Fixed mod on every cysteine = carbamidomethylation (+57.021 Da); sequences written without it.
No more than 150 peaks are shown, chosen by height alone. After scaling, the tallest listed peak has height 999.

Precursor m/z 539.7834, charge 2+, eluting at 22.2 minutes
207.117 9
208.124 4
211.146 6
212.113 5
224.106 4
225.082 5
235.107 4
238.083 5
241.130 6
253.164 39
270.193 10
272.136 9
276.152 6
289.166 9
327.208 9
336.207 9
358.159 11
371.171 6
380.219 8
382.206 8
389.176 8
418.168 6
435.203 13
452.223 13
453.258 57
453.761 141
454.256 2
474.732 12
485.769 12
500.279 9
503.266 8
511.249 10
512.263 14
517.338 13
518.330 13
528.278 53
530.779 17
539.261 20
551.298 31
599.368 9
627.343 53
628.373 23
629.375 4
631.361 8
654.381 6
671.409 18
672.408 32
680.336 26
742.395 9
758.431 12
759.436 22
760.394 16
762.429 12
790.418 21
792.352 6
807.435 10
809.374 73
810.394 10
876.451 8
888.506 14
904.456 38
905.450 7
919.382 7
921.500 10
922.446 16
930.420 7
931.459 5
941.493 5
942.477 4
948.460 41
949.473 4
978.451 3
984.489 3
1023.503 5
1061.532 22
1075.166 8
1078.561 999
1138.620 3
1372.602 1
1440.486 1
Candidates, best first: {"LREEVYNR": "99%"}
Mods: none
Formula: C46H75N15O15
Precursor error: -4.1 ppm
Matched intensity: 68%
Protein match: VWFA domain-containing protein (LOC110501989, A0A8C7W8L1)
Location: 111-118
Protein's organism: Oncorhynchus mykiss
Explained peaks:
253.164 → b2-NH3+
270.193 → b2+
272.136 → y2-NH3+
276.152 → y4++
289.166 → y2+
358.159 → int(EEV)
382.206 → b3-NH3+
435.203 → y3-NH3+
452.223 → y3+
474.732 → y7-NH3++
500.279 → a4+
511.249 → b4-NH3+
528.278 → b4+
530.779 → prec-H2O++
551.298 → y4+
627.343 → b5+
680.336 → y5+
790.418 → b6+
792.352 → y6-NH3+
809.374 → y6+
904.456 → b7+
948.460 → y7-NH3+
1078.561 → prec+

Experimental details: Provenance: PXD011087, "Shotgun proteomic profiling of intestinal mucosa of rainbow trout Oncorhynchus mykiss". Organism: Oncorhynchus mykiss. Sample conditions: material: posterior intestinal mucosa; treatment: mock exposure (sterile tryptic soya broth); time: 3 days post exposure; extract: FASP tryptic digest. Proteolysis: trypsin. Instrument | TripleTOF 5600.